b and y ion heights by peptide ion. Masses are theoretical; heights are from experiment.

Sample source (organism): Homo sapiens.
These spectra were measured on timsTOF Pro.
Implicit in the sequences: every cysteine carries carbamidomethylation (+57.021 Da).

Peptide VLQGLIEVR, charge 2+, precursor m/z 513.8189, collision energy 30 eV
213.16	18	b2
274.19	59	y2
398.24	25	b4
403.23	27	y3
511.32	11	b5
516.31	58	y4
629.40	33	y5
686.42	100	y6
814.48	70	y7
927.56	6	y8

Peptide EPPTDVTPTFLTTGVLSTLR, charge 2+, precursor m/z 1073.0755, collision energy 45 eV
288.20	29	y2
324.16	25	b3
389.25	43	y3
425.20	15	b4
476.28	35	y4
540.23	37	b5
589.37	60	y5
639.30	100	b6
688.44	38	y6
740.35	63	b7
745.46	71	y7
846.50	35	y8
938.45	33	b9
947.55	76	y9
1060.64	7	y10
1085.52	54	b10
1198.60	7	b11
1207.70	26	y11
1299.65	14	b12
1308.75	13	y12
1405.80	51	y13
1506.85	40	y14
1605.92	22	y15

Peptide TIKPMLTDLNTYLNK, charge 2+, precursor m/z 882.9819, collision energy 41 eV
261.16	66	y2
343.23	83	b3
440.29	100	b4
638.35	79	y5
684.41	58	b6
752.39	59	y6
865.48	37	y7
900.49	56	b8
980.50	38	y8
1081.55	29	y9
1127.61	12	b10
1194.64	66	y10
1422.73	38	y12
1504.81	51	b13

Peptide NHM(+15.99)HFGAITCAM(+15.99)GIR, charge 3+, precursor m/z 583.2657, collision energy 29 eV
252.11	28	b2
342.14	44	b5^2
345.22	23	y3
362.17	20	y6^2
370.65	77	b6^2
399.14	50	b3
406.17	61	b7^2
412.69	44	y7^2
462.71	66	b8^2
492.26	40	y4
513.23	29	b9^2
536.20	29	b4
563.30	100	y5
628.77	25	b11^2
675.33	32	y12^2
683.27	33	b5
723.33	60	y6
730.80	12	b13^2
740.29	23	b6
748.84	32	y13^2
811.33	33	b7
824.38	74	y7
924.41	39	b8
937.46	17	y8
1008.50	23	y9
1065.52	13	y10

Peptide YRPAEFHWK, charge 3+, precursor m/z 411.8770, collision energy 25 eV
320.17	31	b2
333.19	41	y2
417.22	35	b3
457.73	62	y7^2
470.25	67	y3
488.26	79	b4
535.78	68	y8^2
617.30	100	b5
617.32	53	y4
746.36	29	y5
764.37	64	b6
817.40	29	y6

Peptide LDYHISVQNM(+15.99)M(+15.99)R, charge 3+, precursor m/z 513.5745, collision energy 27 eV
229.12	52	b2
322.15	21	y2
469.19	38	y3
478.75	50	b8^2
529.24	83	b4
574.27	20	y9^2
583.23	87	y4
609.28	21	b10^2
642.32	96	b5
655.80	31	y10^2
682.80	31	b11^2
711.29	100	y5
713.32	21	y11^2
729.36	61	b6
810.36	18	y6
828.43	33	b7
897.39	39	y7
1010.48	31	y8

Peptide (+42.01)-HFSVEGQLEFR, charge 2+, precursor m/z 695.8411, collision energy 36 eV
322.19	40	y2
327.15	62	b2
414.18	40	b3
451.23	17	y3
513.25	22	b4
564.31	23	y4
642.29	26	b5
692.37	30	y5
699.31	2	b6
749.39	50	y6
827.37	14	b7
878.44	66	y7
940.45	10	b8
977.51	34	y8
1064.54	100	y9
1069.49	16	b9
1211.61	36	y10
1216.56	2	b10

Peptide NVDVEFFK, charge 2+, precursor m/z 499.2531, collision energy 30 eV
214.12	35	b2
294.18	82	y2
329.15	32	b3
428.21	21	b4
441.25	38	y3
570.29	66	y4
669.36	51	y5
784.39	100	y6

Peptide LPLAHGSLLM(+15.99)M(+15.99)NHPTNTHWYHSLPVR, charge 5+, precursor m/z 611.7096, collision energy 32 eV
211.14	21	b2
338.69	34	b7^2
354.71	70	y6^2
371.24	32	y3
395.23	27	b8^2
436.24	28	y7^2
484.32	52	y4
529.28	41	y8^2
532.32	19	b5
571.36	100	y5
589.35	25	b6
597.81	32	y9^2
648.34	30	y10^2
655.83	14	b12^2
676.38	35	b7
705.36	19	y11^2
708.42	54	y6
755.88	31	y12^2
789.46	32	b8
804.41	93	y13^2
823.41	11	b15^2
871.48	37	y7
872.94	54	y14^2
880.43	29	b16^2
902.55	20	b9
930.96	27	b17^2
1003.48	30	y16^2
1057.56	20	y8
1295.66	27	y10
1409.71	26	y11

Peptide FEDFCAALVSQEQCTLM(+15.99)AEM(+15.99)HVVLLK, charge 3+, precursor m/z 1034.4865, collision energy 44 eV
277.12	11	b2
373.28	52	y3
392.15	50	b3
472.35	49	y4
528.30	53	y9^2
539.21	63	b4
571.42	65	y5
601.82	60	y10^2
658.36	42	y11^2
699.24	40	b5
708.48	89	y6
770.28	25	b6
841.32	27	b7
852.93	41	y14^2
954.40	42	b8
1024.99	26	y17^2
1053.47	25	b9
1074.53	26	y18^2
1131.07	59	y19^2
1166.59	60	y20^2
1202.11	44	y21^2
1202.63	62	y10
1282.12	40	y22^2
1397.60	25	b12
1413.17	100	y24^2
1421.63	59	b24^2

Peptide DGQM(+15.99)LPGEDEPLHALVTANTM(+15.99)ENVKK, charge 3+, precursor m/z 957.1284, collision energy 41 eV
275.21	36	y2
301.11	52	b3
433.23	30	y7^2
448.15	100	b4
488.32	32	y4
525.77	42	y9^2
561.23	78	b5
576.29	79	y10^2
617.36	31	y5
658.29	39	b6
715.31	28	b7
786.41	45	y14^2
844.35	25	b8
956.00	61	y17^2
959.38	7	b9
979.49	29	y8
1013.52	41	y18^2
1050.52	32	y9
1078.04	25	y19^2
1088.42	14	b10
1106.55	70	y20^2
1151.57	32	y10
1155.08	50	y21^2
1211.62	29	y22^2
1250.64	7	y11
1285.14	28	y23^2
1435.62	40	b13